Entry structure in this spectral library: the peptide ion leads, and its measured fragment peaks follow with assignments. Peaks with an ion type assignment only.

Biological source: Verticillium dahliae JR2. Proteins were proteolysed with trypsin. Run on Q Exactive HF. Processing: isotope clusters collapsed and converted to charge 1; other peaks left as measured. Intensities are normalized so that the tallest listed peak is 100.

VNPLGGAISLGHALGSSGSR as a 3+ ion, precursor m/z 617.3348
[
[1426.7406, 100] y16
[1636.8770, 70] y18
[1128.5730, 56] y12
[928.4595, 52] y10
[183.1493, 45] int(PL-CO)
[1539.8271, 31] y17
[734.3809, 30] y8
[214.1191, 27] b2
[550.2593, 26] y6
[663.3416, 23] y7
[871.4375, 19] y9
[1241.6573, 18] y13
[197.0929, 15] b2-NH3
[1369.7148, 13] y15
[1041.5421, 13] y11
[211.1443, 12] int(PL)
[396.2212, 10] int(PLGGA)
[325.1858, 7] int(NPL)
[299.1709, 6] int(LGGA)
[175.1185, 6] y1
[173.1283, 6] int(IS-CO)
[186.1237, 6] a2
[268.1652, 6] int(PLG)
[201.1228, 5] int(IS)
[493.2337, 5] y5
[186.0867, 4] int(GGA)
[521.2709, 4] y11++
[962.5220, 4] b11-NH3
[311.1703, 4] b3
[656.8520, 2] y14++
[705.3673, 2] y16-NH3++
[809.9280, 2] y18-H2O++
[406.2022, 2] y4
[481.2779, 2] b5
[509.3065, 2] int(PLGGAI)
]
Confidence: near certain, 99%

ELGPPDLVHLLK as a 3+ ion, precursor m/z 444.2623
[
[934.5724, 100] y8
[215.1393, 39] a2
[1031.6262, 34] y9
[225.1237, 25] b2-H2O
[675.3837, 20] int(PDLVHL)
[510.3393, 17] y4
[837.5179, 15] y7
[147.1129, 13] y1
[722.4941, 12] y6
[129.1025, 10] y1-H2O
[659.3530, 10] int(PPDLVH)
[609.4082, 10] y5
[562.2999, 9] int(PDLVH)
[260.1972, 8] y2
[130.0867, 8] y1-NH3
[373.2810, 7] y3
[350.2186, 6] int(LVH)
[326.1721, 5] int(PDL)
[463.3033, 4] int(LVHL)
[102.0555, 4] a1
[110.0721, 4] imm(H)
[243.1332, 3] b2
[255.6733, 3] y4++
[522.2943, 3] int(PPDLV)
[310.1393, 2] int(PPD)
[367.1606, 2] int(GPPD)
[465.2436, 2] int(DLVH)
[364.2353, 2] int(HLL)
[1088.6528, 2] y10
[425.2378, 2] int(PDLV)
]
Confidence: near certain, 99%

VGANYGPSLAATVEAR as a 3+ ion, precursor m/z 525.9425
[
[646.3529, 100] y6
[575.3157, 90] y5
[717.3892, 75] y7
[728.3342, 59] b8-H2O
[246.1562, 54] y2
[375.1982, 48] y3
[474.2675, 46] y4
[175.1192, 36] y1
[699.3759, 31] y7-H2O
[129.1023, 28] a2
[628.3408, 24] y6-H2O
[157.0975, 22] b2
[173.1290, 17] int(SL-CO)
[136.0756, 17] imm(Y)
[201.1239, 16] int(SL)
[545.2357, 15] b6-NH3
[505.2423, 14] b5
[158.0932, 11] y1-NH3
[746.3426, 8] b8
[830.4698, 6] y8
[173.0922, 6] int(AT)
[167.0813, 6] int(PS-H2O)
[228.1337, 6] b3
[859.4351, 6] b9
[183.1122, 5] int(SL-H2O)
[155.0816, 5] int(GP)
[488.2153, 5] b5-NH3
[842.4148, 5] b9-NH3
[899.4849, 5] y9-H2O
[229.1294, 5] y2-NH3
[243.1095, 4] int(GAN)
[342.1770, 4] b4
[314.6735, 4] y6-H2O++
[917.5006, 4] y9
[185.0927, 4] int(PS)
]
Confidence: near certain, 99%

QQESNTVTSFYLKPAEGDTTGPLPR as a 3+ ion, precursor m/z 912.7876
[
[1210.6060, 100] y12
[1949.9982, 19] y18
[2480.2378, 14] y23
[240.0977, 13] b2-NH3
[1338.7015, 11] y13
[2351.1870, 10] y22
[741.4258, 9] y7
[669.8553, 7] y13++
[1380.6313, 7] b12-H2O
[1267.5624, 7] b11-H2O
[671.2642, 6] b6-NH3
[369.1408, 6] b3-NH3
[2150.1077, 6] y20
[1042.5114, 5] y10
[1614.8390, 5] y15
[906.7891, 5] precursor-H2O+++
[257.1249, 4] b2
[1104.4841, 4] b10-H2O
[242.1865, 4] int(LK)
[2264.1235, 4] y21
[398.1695, 3] int(SFY)
[1113.5569, 3] y11
[924.9707, 3] y17++
[239.1132, 3] b2-H2O
[1451.7789, 3] y14
[1761.8984, 2] y16
[539.3250, 2] y5
[272.1711, 2] y2
[336.1537, 2] int(TSF)
[1025.0201, 2] y19++
[456.1729, 2] b4-NH3
[499.2168, 2] int(TSFY)
[216.0980, 2] int(NT)
[386.1673, 2] b3
[1124.0681, 2] y21-NH3++
[368.1557, 1] b3-H2O
[303.1289, 1] int(SNT)
[640.3727, 1] y6
[311.1397, 1] int(FY)
[1192.5753, 1] y12-H2O
[1320.6726, 1] y13-H2O
]
Confidence: near certain, 99%